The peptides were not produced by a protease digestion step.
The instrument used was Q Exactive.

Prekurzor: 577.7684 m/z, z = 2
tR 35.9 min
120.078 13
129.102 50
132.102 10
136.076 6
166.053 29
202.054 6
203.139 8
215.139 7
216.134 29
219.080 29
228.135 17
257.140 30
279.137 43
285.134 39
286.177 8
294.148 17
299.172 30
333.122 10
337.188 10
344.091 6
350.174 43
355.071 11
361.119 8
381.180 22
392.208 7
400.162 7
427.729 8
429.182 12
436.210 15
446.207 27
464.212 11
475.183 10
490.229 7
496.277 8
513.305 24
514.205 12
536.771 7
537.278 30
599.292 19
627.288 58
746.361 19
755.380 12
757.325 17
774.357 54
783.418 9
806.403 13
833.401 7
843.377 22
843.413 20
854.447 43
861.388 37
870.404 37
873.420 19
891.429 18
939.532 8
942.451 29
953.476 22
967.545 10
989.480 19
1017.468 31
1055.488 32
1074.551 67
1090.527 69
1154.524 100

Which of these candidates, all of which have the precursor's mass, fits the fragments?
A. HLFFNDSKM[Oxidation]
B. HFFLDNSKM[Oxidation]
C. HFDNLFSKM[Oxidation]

HFDNLFSKM[Oxidation], listed as C.

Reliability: high
Ion assignments:
imm(F) 120.078
y1 166.053
a2 257.140
b2 285.134
y2 294.148
y3 381.180
b3 400.162
int(FDNL) 490.229
b4 514.205
a5 599.292
b5 627.288
a6 746.361
y6 755.380
b6-17 757.325
b6 774.357
y7-64 806.403
b7-18 843.377
b7 861.388
y7 870.404
y8-64 953.476
b8 989.480
y8 1017.468
precursor 1154.524